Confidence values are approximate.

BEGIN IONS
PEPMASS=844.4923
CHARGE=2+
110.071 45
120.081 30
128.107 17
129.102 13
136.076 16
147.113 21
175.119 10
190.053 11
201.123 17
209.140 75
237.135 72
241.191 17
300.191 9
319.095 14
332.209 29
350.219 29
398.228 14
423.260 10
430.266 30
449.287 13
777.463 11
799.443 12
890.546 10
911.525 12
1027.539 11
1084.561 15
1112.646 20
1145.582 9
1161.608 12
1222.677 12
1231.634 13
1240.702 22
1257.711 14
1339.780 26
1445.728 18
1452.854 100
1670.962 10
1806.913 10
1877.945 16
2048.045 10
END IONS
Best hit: HVLVQSLILFDYLK (prob. 99%)
Mods: none; Theoretical neutral mass: 1686.9709 Da; Precursor mass error: -0.5 ppm; Share of listed intensity explained: 48%; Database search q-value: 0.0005; Neutral mass: 1686.970 Da
Annotation: 110.071 (Imm-H), 120.081 (Imm-F), 129.102 (y1-H2O), 136.076 (Imm-Y), 147.113 (y1), 201.123 (int. SL), 209.140 (a2), 237.135 (b2), 332.209 (b3-H2O), 350.219 (b3), 423.260 (y3), 449.287 (b4), 777.463 (b7), 890.546 (b8), 911.525 (y7), 1222.677 (y10-NH3)

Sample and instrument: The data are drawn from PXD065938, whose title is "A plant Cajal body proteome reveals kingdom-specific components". The biological source of the sample is Nicotiana benthamiana. Conditions of this sample: material: leaf nuclear fractions and isolated Cajal bodies; extract: fluorescence-activated sorted nuclei and particles, crosslink reversed; method: label-free, Orbitrap Exploris 480, top20 HCD; pooled peak list. Protease used: trypsin. Fragments with a clear isotope pattern were recalculated as singly charged ions.